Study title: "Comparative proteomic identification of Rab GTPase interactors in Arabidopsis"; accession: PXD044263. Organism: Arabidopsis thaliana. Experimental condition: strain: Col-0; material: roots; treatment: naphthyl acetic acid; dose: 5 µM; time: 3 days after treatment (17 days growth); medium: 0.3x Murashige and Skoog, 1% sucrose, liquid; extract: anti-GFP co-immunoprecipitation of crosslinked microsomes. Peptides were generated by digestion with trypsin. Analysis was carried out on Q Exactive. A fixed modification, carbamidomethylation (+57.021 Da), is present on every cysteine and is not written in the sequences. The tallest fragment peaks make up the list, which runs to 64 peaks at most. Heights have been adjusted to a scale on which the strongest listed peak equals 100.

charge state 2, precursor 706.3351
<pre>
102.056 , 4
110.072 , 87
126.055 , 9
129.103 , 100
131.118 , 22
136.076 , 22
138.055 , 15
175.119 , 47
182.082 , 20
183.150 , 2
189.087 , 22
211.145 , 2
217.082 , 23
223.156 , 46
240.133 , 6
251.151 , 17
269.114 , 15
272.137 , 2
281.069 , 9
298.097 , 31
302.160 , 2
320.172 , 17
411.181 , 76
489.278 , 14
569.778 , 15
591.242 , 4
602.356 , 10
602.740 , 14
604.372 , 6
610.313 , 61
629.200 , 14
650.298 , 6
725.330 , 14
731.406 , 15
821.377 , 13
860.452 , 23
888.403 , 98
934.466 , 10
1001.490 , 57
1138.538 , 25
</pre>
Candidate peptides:
1. ICHIYDKFCR, 0.99
Modified residues: only the fixed ones
Calculated monoisotopic mass: 1410.6537 Da
Mass error: +1.4 ppm
Share of listed intensity explained: 59%
Cleavages seen: 5 of 9
Measured neutral mass: 1410.656 Da
Stretches of unproven order: I1-C2, Y5-D6, K7-C9
Peak labels: 175.119 -> y1, 610.313 -> y4, 888.403 -> y6, 1001.490 -> y7, 1138.538 -> y8, 569.778 -> y8(2+), 411.181 -> b3, 223.156 -> int. HI-CO, 251.151 -> int. HI, 298.097 -> int. CH, 110.072 -> immonium H, 136.076 -> immonium Y